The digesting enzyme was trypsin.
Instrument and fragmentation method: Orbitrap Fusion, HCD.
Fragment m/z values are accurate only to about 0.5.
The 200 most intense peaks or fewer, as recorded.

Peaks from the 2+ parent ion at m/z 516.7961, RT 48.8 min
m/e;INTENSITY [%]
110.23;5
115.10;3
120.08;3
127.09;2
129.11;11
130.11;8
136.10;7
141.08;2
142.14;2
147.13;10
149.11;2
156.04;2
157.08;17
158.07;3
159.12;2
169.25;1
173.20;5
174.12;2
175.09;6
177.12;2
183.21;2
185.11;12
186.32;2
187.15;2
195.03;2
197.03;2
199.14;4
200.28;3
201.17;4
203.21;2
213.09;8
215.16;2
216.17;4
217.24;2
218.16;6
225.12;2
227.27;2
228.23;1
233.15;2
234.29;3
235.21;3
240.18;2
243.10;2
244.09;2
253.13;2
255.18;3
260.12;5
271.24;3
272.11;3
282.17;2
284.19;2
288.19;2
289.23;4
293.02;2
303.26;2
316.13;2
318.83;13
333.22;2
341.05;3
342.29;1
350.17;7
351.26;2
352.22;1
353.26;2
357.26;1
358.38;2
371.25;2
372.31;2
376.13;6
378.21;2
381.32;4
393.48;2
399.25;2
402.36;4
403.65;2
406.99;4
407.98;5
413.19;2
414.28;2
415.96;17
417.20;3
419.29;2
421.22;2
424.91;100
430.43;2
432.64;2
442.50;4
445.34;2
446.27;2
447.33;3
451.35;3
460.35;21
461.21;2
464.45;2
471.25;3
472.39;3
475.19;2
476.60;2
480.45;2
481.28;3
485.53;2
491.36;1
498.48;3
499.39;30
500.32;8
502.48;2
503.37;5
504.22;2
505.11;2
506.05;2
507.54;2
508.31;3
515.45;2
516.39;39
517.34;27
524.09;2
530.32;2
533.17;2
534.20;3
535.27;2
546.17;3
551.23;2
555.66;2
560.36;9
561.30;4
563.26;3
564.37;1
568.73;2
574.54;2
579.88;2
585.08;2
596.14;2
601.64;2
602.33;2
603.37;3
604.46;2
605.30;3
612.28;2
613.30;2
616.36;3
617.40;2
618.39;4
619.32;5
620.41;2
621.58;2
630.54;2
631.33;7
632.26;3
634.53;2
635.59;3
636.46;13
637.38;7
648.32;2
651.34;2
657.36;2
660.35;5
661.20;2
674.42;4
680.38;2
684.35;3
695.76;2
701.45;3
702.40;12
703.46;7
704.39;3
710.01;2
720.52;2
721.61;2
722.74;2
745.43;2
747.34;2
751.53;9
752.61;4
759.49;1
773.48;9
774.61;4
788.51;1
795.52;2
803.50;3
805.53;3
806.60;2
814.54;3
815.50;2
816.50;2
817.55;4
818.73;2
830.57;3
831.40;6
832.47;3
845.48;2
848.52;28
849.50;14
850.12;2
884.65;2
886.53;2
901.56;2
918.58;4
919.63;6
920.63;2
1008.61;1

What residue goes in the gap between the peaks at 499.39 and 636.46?
It works out to 137.07, which fits histidine (H) (residue mass 137.06).

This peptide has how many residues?
A total of 10 residues.

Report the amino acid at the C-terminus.
The residue is lysine (K).

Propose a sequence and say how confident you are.
* LAPDHPLAAK | very high

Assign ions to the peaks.
* 129.11 = y1-H2O
* 147.13 = y1
* 157.08 = a2
* 185.11 = b2
* 201.17 = y2-NH3
* 218.16 = y2
* 271.24 = y3-H2O
* 289.23 = y3
* 318.83 = y6^2+
* 402.36 = y4
* 415.96 = y8-H2O^2+
* 424.91 = y8^2+
* 460.35 = y9^2+
* 499.39 = y5
* 500.32 = y5 13C
* 631.33 = b6
* 632.26 = b6 13C
* 636.46 = y6
* 637.38 = y6 13C
* 751.53 = y7
* 752.61 = y7 13C
* 848.52 = y8
* 849.50 = y8 13C
* 919.63 = y9
* 920.63 = y9 13C

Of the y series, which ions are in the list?
y1, y2, y3, y4, y5, y6, y7, y8 and y9.

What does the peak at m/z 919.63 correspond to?
m/z 919.63 is assigned as y9, that is, the last 9 residues (APDHPLAAK), charge 1+.

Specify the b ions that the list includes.
b2 and b6.

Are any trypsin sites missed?
Zero missed sites.